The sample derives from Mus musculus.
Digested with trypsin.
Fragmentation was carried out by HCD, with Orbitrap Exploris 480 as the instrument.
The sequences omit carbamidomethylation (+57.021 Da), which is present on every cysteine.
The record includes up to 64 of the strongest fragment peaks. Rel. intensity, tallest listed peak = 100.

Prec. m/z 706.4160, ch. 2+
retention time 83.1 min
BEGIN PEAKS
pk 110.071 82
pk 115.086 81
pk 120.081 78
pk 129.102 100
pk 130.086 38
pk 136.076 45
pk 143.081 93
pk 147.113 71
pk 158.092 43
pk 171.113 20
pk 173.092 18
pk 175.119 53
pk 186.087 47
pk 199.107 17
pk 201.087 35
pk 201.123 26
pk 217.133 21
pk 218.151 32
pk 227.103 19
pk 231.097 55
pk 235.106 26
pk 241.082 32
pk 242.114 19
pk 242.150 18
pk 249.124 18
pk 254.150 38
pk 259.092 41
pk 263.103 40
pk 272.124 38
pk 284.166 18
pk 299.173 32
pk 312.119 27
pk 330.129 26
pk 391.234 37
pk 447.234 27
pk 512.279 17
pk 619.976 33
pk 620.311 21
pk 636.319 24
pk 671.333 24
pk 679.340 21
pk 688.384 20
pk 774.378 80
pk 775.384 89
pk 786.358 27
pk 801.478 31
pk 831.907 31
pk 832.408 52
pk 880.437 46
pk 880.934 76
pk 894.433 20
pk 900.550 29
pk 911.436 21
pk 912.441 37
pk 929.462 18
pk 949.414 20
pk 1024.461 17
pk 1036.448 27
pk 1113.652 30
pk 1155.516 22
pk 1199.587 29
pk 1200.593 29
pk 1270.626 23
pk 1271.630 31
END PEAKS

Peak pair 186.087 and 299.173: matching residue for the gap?
The spacing of 113.086 matches leucine or isoleucine (L/I), whose residue mass is 113.084.

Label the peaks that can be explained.
147.113,y1 +K
218.151,y2 +A
801.478,y7
900.550,y8 +V
1113.652,y10 +NV
186.087,b2 +NA
299.173,b3 +L
512.279,b5 +NV
129.102,y1-H2O
130.086,y1-NH3
201.123,y2-NH3
158.092,a2

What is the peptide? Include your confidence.
- NALNVVKNDLIAK (confidence 99%)

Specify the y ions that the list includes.
y1, y2, y7, y8 and y10.

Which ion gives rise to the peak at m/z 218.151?
m/z 218.151: y2, the last 2 residues (AK), charge 1+.